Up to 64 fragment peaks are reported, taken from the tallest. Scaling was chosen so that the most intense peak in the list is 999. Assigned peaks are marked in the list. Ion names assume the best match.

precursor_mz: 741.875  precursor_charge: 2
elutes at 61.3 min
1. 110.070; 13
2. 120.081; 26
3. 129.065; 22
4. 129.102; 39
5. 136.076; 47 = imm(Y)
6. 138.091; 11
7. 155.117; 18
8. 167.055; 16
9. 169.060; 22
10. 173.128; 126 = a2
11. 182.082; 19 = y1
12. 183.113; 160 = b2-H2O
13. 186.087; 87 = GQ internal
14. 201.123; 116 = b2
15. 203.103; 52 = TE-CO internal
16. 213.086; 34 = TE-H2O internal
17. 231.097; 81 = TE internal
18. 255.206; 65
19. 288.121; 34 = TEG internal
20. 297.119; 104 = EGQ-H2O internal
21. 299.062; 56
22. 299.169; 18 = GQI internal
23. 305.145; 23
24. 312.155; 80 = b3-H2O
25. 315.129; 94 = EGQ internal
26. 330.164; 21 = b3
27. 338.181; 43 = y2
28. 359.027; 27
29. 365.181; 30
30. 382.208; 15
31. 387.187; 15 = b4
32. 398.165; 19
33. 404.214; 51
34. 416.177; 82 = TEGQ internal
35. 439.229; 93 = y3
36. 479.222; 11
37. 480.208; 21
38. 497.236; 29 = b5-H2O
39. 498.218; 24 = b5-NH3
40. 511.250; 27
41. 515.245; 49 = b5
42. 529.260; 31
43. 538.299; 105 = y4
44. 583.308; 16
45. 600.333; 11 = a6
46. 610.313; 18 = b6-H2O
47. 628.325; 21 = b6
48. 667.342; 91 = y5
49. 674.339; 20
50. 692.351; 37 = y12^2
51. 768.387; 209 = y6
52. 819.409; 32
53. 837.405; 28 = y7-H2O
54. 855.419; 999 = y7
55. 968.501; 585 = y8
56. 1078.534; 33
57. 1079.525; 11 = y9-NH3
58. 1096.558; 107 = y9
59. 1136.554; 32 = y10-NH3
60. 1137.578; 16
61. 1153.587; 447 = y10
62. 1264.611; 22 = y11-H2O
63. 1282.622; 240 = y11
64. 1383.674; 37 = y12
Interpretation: VTEGQISTEVTRY
Match confidence: secure
Not ruled out: nothing close
Bond coverage: 12 of 12
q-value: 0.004
From protein: Protein tweety homolog 2 (TTYH2, Q9BSA4)
Taxon: Homo sapiens
Order not fixed by the main ion series: none

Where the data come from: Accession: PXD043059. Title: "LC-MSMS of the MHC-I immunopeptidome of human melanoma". The analysed material came from Homo sapiens. Sample conditions: extract: MHC class I immunoprecipitated peptides. No digest: the peptides were measured without adding a protease. Source instrument: orbitrap.